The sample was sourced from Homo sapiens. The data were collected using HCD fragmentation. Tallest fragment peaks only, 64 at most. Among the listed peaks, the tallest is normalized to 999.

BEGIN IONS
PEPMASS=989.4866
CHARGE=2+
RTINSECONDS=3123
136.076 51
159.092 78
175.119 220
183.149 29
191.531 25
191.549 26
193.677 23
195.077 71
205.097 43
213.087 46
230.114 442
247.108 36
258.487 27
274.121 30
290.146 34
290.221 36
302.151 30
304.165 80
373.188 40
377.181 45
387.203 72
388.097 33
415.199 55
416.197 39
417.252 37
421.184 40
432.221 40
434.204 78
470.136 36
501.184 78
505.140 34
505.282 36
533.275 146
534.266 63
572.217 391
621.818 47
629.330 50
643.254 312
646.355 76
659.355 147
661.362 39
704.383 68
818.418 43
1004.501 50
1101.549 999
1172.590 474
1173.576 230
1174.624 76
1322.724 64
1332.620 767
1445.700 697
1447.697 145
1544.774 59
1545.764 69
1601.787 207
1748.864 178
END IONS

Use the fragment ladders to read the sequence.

Precursor m/z 989.4866 at 2+ works out to 1976.959 Da neutral mass.

The y ladder begins at 19.018 (water plus a proton) and is read from the C-terminus:
y1 175.119: +156.101 = R
y2 290.146: +115.027 = D
y3 421.184: +131.038 = M
y4 534.266: +113.082 = L/I
y6 704.383: +170.117 = possibly A + V, or G + L/I
y7 818.418: +114.035 = N
y8 1004.501: +186.083 = W
y9 1101.549: +97.048 = P
y10 1172.590: +71.041 = A
y11 1332.620: +160.030 = C(+57.02)
y12 1445.700: +113.080 = L/I
y13 1544.774: +99.074 = V
y14 1601.787: +57.013 = G
y15 1748.864: +147.077 = F
From: last y ion; to: whole peptide (MH+); difference: 229.10 = possibly Q + T

The b ladder begins at 1.007 (a proton) and is read from the N-terminus:
b2 230.114: +229.107 = possibly Q + T
b3 377.181: +147.067 = F
b4 434.204: +57.023 = G
b5 533.275: +99.071 = V
b6 646.355: +113.080 = L/I

From these steps alone: [229.107 Da]FGVLC[+57.0215]APWN[170.117 Da]LMDR. L stands for leucine or isoleucine, which have the same mass.

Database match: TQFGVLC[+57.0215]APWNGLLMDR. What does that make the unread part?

229.107 Da is TQ, whose residues add up to 229.106.
170.117 Da is GL, whose residues add up to 170.106.
Peptide mass: 1976.960 Da (calculated).

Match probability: 99%
Fragment matches: 1101.549 is y9 | 1332.620 is y11 | 1445.700 is y12 | 1172.590 is y10 | 230.114 is b2 | 175.119 is y1 | 1601.787 is y14 | 1748.864 is y15 | 533.275 is b5 | 304.165 is FGV internal | 159.092 is imm W | 434.204 is b4 | 646.355 is b6 | 704.383 is y6 | 534.266 is y4 | 1544.774 is y13 | 1004.501 is y8 | 629.330 is b6-17 | 213.087 is b2-17 | 377.181 is b3 | 818.418 is y7 | 205.097 is FG internal | 373.188 is VLC[+57.0215] internal | 432.221 is QFGV internal | 421.184 is y3 | 416.197 is b4-18 | 417.252 is FGVL internal | 290.146 is y2 | 274.121 is LC[+57.0215] internal